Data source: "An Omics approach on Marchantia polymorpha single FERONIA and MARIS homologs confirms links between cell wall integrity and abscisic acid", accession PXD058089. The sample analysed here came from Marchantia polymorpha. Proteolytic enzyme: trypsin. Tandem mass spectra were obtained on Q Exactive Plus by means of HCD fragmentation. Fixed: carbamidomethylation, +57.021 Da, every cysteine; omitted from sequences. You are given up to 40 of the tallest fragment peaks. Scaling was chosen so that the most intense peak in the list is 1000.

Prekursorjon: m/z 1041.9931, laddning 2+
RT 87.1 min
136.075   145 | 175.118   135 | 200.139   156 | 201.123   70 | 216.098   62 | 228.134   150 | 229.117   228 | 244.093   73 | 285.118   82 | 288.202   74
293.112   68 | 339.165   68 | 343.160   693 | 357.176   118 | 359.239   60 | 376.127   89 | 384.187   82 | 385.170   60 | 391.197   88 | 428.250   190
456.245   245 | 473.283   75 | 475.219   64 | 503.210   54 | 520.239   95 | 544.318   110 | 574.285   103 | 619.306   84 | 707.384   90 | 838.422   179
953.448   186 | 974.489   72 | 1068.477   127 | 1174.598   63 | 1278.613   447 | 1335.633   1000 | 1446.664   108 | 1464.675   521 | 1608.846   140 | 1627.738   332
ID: VENLYEGPLDDMYANAIR, 99%
Modifications: none
Molecular formula: C91H139N23O31S
Error: -0.6 ppm
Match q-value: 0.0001
Precursor neutral mass: 2081.972 Da
Residues the ladder does not order: V1-E2, P8-L9
Peak assignments:
136.075   145 (imm(Y)) | 175.118   135 (y1) | 200.139   156 (internal-NL-CO) | 201.123   70 (a2) | 216.098   62 (internal-EN-CO) | 228.134   150 (internal-NL) | 229.117   228 (b2) | 244.093   73 (internal-EN) | 285.118   82 (unknown) | 288.202   74 (y2)
293.112   68 (internal-YE) | 339.165   68 (internal-ENL-H2O) | 343.160   693 (b3) | 357.176   118 (internal-ENL) | 359.239   60 (y3) | 376.127   89 (unknown) | 384.187   82 (unknown) | 385.170   60 (unknown) | 391.197   88 (internal-NLY) | 428.250   190 (a4)
456.245   245 (b4) | 473.283   75 (y4) | 475.219   64 (unknown) | 503.210   54 (unknown) | 520.239   95 (internal-ENLY) | 544.318   110 (y5) | 574.285   103 (unknown) | 619.306   84 (b5) | 707.384   90 (y6) | 838.422   179 (y7)
953.448   186 (y8) | 974.489   72 (unknown) | 1068.477   127 (y9) | 1174.598   63 (unknown) | 1278.613   447 (y11) | 1335.633   1000 (y12) | 1446.664   108 (y13-H2O) | 1464.675   521 (y13) | 1608.846   140 (unknown) | 1627.738   332 (y14)